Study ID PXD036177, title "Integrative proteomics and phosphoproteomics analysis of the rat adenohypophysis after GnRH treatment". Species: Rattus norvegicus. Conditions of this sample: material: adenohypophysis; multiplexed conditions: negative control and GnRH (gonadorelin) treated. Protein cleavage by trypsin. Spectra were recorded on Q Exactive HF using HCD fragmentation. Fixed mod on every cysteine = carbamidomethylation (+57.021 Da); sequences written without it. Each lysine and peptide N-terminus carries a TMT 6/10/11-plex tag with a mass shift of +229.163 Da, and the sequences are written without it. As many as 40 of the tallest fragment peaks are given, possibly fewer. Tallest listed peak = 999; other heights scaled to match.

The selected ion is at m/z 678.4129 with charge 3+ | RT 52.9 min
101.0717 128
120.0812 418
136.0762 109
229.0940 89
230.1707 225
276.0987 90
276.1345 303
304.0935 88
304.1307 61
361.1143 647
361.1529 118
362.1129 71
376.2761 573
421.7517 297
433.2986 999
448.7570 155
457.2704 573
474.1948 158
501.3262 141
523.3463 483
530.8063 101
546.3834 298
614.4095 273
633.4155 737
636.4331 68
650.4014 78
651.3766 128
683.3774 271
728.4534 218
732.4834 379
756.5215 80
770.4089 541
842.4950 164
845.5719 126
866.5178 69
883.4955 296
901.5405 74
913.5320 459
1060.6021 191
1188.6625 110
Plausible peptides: {"ASLINNAFQLVSIGK": "99%"}
Modifications: only the fixed ones; Formula: C87[13C]8H159N21[15N]2O25; Calculated monoisotopic mass: 2032.2087 Da; Intensity explained: 56%; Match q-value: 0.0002; Protein's organism: Rattus norvegicus; Order not fixed by the main ion series: A1-L3
What each peak is: immonium Q (101.0717), immonium F (120.0812), int(NN) (229.0940), cleaved tag (230.1707), int(FQ) (276.1345), y1 (376.2761), y2 (433.2986), b3 (501.3262), y3 (546.3834), b4 (614.4095), y4 (633.4155), b5 (728.4534), y5 (732.4834), b6 (842.4950), y6 (845.5719), b7 (913.5320), b8 (1060.6021), b9 (1188.6625)